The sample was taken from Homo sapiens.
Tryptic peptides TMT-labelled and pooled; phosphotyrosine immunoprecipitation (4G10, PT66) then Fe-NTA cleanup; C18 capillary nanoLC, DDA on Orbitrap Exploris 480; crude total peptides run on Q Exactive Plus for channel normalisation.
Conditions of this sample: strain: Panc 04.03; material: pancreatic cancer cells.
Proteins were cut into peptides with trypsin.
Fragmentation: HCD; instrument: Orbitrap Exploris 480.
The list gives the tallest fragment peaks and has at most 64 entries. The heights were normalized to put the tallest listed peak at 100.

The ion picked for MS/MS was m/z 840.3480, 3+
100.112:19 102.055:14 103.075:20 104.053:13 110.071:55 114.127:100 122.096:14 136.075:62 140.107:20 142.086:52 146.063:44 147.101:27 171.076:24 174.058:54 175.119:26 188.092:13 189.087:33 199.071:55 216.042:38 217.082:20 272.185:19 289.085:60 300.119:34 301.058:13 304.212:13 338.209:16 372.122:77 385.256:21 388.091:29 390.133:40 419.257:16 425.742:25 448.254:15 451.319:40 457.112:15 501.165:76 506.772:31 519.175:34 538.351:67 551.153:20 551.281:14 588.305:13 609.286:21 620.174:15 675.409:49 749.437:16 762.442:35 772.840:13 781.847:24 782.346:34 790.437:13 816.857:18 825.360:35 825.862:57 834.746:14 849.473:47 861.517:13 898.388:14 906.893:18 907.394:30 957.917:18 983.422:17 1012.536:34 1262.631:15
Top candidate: (+42.01)-MDTESTYSGY(+79.97)SYYSSHSK(+304.21) - 95%
PTMs: acetylation on the N-terminus, phosphorylation on Y10 and a TMTpro tag on K18
Formula: C100[13C]7H153N22[15N]2O42PS
Intensity explained: 69%
Bond coverage: 15 of 17
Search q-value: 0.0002
Organism: Homo sapiens
Peaks accounted for:
  102.055 immonium E
  104.053 immonium M
  110.071 immonium H
  136.075 immonium Y
  146.063 a1
  171.076 internal-ST-H2O
  174.058 b1
  189.087 internal-ST
  199.071 internal-DT-H2O
  216.042 immonium Y(ph)
  217.082 internal-DT
  289.085 b2
  301.058 internal-GY(+79.97)
  338.209 y3^2
  372.122 b3-H2O
  388.091 internal-SGY(+79.97)
  390.133 b3
  451.319 y1
  501.165 b4-H2O
  506.772 y6^2
  519.175 b4
  538.351 y2
  551.153 internal-YSGY(+79.97)
  588.305 y7^2
  675.409 y3
  762.442 y4
  772.840 y10-H2O^2
  781.847 y10^2
  782.346 y10^2+i
  825.360 y11^2
  825.862 y11^2+i
  849.473 y5
  898.388 y12-NH3^2
  906.893 y12^2
  907.394 y12^2+i
  1012.536 y6
  1262.631 y8